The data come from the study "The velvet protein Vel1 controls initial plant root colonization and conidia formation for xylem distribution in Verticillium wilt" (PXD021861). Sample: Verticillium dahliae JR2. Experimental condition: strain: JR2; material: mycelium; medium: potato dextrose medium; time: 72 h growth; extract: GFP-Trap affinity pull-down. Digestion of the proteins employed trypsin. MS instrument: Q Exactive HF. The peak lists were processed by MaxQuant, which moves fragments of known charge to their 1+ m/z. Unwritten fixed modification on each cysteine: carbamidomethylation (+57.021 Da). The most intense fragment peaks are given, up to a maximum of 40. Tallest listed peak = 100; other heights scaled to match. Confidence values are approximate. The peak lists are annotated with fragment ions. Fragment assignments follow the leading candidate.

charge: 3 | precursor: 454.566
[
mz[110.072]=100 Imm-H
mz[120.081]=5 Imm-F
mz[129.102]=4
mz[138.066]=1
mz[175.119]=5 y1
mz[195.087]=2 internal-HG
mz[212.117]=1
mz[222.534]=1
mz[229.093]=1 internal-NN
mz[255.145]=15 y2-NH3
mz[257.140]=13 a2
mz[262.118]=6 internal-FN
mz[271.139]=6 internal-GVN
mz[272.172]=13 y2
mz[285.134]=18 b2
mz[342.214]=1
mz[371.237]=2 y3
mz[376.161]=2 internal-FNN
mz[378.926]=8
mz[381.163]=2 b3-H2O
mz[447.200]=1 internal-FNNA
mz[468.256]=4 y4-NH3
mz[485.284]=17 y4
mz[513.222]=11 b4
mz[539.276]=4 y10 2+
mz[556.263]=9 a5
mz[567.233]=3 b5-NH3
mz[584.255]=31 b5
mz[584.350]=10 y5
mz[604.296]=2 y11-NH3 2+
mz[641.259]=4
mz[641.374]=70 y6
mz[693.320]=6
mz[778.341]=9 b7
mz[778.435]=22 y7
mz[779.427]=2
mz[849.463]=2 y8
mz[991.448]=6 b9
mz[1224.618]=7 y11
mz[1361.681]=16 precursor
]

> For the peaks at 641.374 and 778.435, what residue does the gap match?
The observed gap, 137.061, agrees with the residue mass of histidine (H), 137.059.

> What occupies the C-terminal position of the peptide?
That is arginine (R).

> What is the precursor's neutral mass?
1360.676 Da. Working: subtract the proton mass 1.00728 from the m/z, then multiply by 3.

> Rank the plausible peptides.
HFNNAHGVNVPR - very strong